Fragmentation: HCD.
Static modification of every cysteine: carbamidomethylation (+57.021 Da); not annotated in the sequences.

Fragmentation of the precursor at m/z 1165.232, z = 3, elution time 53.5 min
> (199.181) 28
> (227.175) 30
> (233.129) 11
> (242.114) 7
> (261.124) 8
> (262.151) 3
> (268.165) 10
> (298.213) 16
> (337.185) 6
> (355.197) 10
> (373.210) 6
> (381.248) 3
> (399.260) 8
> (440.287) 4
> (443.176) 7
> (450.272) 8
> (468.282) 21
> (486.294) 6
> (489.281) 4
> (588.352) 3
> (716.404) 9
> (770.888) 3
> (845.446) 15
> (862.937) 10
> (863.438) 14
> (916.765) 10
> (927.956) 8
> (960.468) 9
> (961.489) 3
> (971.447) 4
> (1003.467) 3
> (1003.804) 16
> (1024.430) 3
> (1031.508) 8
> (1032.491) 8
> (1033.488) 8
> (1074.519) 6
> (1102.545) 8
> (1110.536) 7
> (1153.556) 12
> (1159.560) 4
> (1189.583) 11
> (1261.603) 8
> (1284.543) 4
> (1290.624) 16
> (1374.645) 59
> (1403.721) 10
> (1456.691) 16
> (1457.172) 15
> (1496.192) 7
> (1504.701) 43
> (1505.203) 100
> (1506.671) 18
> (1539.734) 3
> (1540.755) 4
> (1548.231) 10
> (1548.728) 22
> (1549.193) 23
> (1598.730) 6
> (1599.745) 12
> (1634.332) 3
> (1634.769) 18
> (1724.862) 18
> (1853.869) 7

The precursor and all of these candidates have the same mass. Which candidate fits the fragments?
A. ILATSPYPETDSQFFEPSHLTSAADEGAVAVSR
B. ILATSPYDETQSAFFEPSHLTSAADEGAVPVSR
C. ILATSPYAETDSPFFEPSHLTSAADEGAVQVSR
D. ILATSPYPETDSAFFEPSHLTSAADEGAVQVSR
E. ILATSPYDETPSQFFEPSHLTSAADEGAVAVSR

D. Tally of matched b and y ions: 12 for A, 9 for B, 25 for C, 27 for D and 11 for E.

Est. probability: 0.99
Peak annotations:
ion	m/z
y(28)^2+ iso1	1505.20
y(26)^2+	1374.65
y(28)^2+	1504.70
b(2)	227.18
a(2)	199.18
y(29)^2+ iso1	1548.73
b(5)-H2O	468.28
y(17)	1724.86
b(3)	298.21
y(13)	1290.62
y(8)	845.45
y(17)^2+ iso1	863.44
y(22)^2+	1153.56
y(12)	1189.58
int(PY-CO)	233.13
y(17)^2+	862.94
y(29)^2+	1548.23
y(14)	1403.72
y(7)	716.40
y(9)	960.47
int(PY)	261.12
y(24)^2+	1261.60
y(10)	1031.51
y(11)	1102.55
b(4)	399.26
y(28)-NH3^2+	1496.19
y(18)	1853.87
int(PETD)	443.18
b(5)	486.29
y(20)^2+	1074.52
y(30)^2+	1598.73
int(LATS)	373.21
parent-NH3^3+	1159.56
y(4)	489.28
y(15)	1540.76
y(15)^2+	770.89
y(2)	262.15
y(5)	588.35
b(4)-H2O	381.25